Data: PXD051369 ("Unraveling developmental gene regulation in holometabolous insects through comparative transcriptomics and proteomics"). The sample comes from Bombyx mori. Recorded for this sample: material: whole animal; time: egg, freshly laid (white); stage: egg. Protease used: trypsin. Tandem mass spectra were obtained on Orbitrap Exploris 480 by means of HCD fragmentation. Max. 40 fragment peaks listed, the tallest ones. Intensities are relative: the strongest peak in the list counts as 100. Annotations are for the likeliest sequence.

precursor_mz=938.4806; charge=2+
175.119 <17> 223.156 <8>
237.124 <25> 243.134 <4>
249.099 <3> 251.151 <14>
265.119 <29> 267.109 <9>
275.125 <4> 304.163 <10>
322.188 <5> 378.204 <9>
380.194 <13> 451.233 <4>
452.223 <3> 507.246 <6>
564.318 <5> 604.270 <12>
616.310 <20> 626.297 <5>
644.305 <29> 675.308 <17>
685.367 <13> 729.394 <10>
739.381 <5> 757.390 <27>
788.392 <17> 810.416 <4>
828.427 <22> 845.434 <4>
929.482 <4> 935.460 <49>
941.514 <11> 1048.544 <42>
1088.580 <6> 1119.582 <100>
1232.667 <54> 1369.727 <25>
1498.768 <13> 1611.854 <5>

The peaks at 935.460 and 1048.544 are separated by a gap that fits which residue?
The gap is 113.084, which matches leucine or isoleucine (L/I), residue mass 113.084.

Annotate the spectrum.
175.119: y1 +R
304.163: y2 +E
604.270: y5 +GNE
675.308: y6 +A
788.392: y7 +L
935.460: y8 +F
1048.544: y9 +I
1119.582: y10 +A
1232.667: y11 +L
1369.727: y12 +H
685.367: y12^2
1498.768: y13 +E
1611.854: y14 +L
265.119: b2 +TY
378.204: b3 +L
507.246: b4 +E
644.305: b5 +H
757.390: b6 +L
828.427: b7 +A
941.514: b8 +I
1088.580: b9 +F
626.297: b5-18
739.381: b6-18
810.416: b7-18
237.124: a2
616.310: a5
729.394: a6
929.482: precursor-18^2
223.156: int HL-28
243.134: int LE
249.099: int EH-18
251.151: int HL
267.109: int EH
322.188: int HLA
380.194: int LEH
451.233: int EHLA

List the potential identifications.
TYLEHLAIFLAGNEER - confident, 99%

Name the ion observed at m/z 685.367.
You are looking at y12^2 at m/z 685.367, which corresponds to the last 12 residues (HLAIFLAGNEER), charge 2+.

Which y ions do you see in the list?
y1, y2, y5, y6, y7, y8, y9, y10, y11, y12, y13 and y14.

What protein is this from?
Perilipin (692833, Q2F665), residues 336 to 351.

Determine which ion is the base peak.
m/z 1119.582 is y10: the last 10 residues (AIFLAGNEER), charge 1+.